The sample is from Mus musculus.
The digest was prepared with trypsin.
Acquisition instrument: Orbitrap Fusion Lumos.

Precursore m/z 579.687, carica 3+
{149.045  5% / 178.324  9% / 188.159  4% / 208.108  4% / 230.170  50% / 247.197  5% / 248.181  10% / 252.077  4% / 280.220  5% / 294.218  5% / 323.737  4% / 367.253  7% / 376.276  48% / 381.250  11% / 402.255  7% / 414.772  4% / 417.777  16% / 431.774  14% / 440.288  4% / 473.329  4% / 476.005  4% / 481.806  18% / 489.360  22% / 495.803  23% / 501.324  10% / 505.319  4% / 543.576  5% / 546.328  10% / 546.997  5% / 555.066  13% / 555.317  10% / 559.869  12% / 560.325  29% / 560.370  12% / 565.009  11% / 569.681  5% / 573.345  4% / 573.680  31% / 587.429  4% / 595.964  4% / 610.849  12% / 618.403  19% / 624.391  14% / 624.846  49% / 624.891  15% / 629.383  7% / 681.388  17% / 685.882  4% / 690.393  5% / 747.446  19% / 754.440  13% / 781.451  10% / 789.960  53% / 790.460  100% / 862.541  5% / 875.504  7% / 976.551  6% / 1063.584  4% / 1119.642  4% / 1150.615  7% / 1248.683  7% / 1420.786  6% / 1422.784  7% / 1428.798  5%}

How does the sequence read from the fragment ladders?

The neutral mass of the precursor (m/z 579.687, 3+) is 1736.039 Da.

y ladder from the C-terminus, baseline water + proton = 19.018:
y1 376.276: +357.258 = K(+229.16)
y2 489.360: +113.084 = L/I
y3 618.403: +129.043 = E
y4 747.446: +129.043 = E
y5 875.504: +128.058 = Q
y6 976.551: +101.047 = T
y7 1063.584: +87.033 = S
y8 1150.615: +87.031 = S
Gap from the last y ion to MH+: 586.43 = K(+229.16) with the terminal +229.16

b ladder, starting at 1.007 for a proton, read from the N-terminus:
b1 587.429: +586.422 = K(+229.16) with the terminal +229.16
b(n) 862.541: +275.112 = a gap that could be F + Q, or M(+15.99) + Q
b(n) 1119.642: +257.101 = a gap that could be A + W, or E + Q
b(n) 1248.683: +129.041 = E
End of the b ladder to MH+ - H2O: 470.35 = a gap that could be K(+229.16) + L/I

The peptide that matches is (tmt)-K(tmt)SSTQEEIK(tmt), with a calculated mass of 1736.029 Da. The mass differences alone cannot distinguish L from I.

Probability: 0.99
Matched peaks:
230.170 cleaved tag
624.846 b7 2+
376.276 y1
573.680 p-H2O 3+
560.325 b6 2+
495.803 b5 2+
489.360 y2
747.446 y4
618.403 y3
681.388 b8 2+
431.774 b4 2+
381.250 b3 2+
1248.683 b7
1150.615 y8
875.504 y5
976.551 y6
294.218 b1 2+
862.541 b4
587.429 b1
1119.642 b6
1063.584 y7